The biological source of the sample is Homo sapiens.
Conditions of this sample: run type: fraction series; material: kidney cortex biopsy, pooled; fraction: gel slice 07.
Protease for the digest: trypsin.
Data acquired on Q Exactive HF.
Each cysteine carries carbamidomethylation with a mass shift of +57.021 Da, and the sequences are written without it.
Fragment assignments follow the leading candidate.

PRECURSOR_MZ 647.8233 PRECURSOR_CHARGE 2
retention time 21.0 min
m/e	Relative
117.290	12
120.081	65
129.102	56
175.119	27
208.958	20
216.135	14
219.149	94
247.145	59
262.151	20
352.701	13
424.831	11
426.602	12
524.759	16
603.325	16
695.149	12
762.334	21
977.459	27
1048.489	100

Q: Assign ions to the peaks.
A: 175.119 y1; 262.151 y2; 762.334 y6; 977.459 y8; 1048.489 y9; 524.759 y9^2; 247.145 b2; 219.149 a2; 216.135 internal-SK; 120.081 Imm-F

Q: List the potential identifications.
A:
- FVASKNEQESR - 99%

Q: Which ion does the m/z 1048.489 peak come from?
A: The ion y9 accounts for m/z 1048.489: the last 9 residues (ASKNEQESR), charge 1+.

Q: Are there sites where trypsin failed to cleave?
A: 1 (after K5).

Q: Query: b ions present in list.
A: b2.

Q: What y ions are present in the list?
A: y1, y2, y6, y8 and y9.